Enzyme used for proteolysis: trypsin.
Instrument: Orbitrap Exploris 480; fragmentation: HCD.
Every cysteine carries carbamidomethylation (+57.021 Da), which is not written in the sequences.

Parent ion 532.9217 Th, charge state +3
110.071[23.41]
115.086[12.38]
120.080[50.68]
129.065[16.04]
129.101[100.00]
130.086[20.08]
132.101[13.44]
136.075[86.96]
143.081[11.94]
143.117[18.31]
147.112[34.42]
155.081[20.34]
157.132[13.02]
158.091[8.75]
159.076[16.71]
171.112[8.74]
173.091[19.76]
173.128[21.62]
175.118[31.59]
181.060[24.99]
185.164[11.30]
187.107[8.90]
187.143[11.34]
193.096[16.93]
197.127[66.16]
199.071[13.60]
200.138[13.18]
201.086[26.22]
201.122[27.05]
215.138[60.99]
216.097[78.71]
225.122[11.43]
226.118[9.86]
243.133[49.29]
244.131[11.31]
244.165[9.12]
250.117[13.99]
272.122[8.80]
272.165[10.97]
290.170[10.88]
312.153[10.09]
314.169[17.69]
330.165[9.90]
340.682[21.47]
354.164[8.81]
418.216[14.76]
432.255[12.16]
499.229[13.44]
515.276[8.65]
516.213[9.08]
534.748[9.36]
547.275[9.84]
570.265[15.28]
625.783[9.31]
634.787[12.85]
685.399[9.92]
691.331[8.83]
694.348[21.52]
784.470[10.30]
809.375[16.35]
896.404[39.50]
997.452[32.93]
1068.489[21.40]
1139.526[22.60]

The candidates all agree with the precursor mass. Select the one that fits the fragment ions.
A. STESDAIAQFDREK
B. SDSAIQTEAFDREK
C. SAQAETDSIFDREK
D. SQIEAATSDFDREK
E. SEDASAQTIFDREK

D, which is SQIEAATSDFDREK. The number of matched b and y ions is 4 for A, 4 for B, 5 for C, 15 for D and 4 for E.

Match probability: 99%
Explained peaks: Imm-F 120.08, y1-H2O 129.10, y1-NH3 130.09, y1 147.11, b2-NH3 199.07, b2 216.10, internal EAA 272.12, b3-NH3 312.15, internal IEA 314.17, y3 432.26, y8(2+) 499.23, y9(2+) 534.75, y4 547.28, y10(2+) 570.27, y11-H2O(2+) 625.78, y11(2+) 634.79, y12(2+) 691.33, y5 694.35, y6 809.38, y7 896.40, y8 997.45, y9 1068.49, y10 1139.53